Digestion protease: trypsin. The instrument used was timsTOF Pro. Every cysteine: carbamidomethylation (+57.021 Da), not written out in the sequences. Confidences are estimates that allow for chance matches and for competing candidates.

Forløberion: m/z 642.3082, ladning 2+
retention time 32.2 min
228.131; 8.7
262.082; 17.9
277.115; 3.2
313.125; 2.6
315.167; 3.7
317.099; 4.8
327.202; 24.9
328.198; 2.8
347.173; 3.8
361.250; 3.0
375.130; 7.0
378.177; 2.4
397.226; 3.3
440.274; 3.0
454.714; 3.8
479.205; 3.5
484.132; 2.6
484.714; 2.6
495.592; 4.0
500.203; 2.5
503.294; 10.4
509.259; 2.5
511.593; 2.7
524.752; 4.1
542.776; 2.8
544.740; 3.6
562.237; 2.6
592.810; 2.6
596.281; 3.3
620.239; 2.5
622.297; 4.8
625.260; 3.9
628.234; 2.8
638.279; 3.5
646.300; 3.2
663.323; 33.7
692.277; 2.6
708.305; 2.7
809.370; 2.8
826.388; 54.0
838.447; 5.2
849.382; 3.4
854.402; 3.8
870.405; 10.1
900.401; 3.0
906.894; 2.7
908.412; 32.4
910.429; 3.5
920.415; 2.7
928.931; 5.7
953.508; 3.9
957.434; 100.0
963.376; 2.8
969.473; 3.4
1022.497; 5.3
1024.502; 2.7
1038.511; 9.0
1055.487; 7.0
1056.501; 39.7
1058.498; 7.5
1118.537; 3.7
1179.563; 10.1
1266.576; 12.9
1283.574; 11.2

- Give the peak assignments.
  b2 (228.131), b3 (327.202), y3-NH3 (328.198), y5 (503.294), y6-NH3 (646.300), y6 (663.323), y7-NH3 (809.370), y7 (826.388), y8 (957.434), y9 (1056.501)

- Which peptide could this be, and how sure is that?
  NLVMYCTGGIR
Match confidence: 90%

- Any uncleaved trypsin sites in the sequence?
  No site was missed.

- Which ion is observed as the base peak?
  m/z 957.434 represents y8, namely the last 8 residues (MYCTGGIR), charge 1+.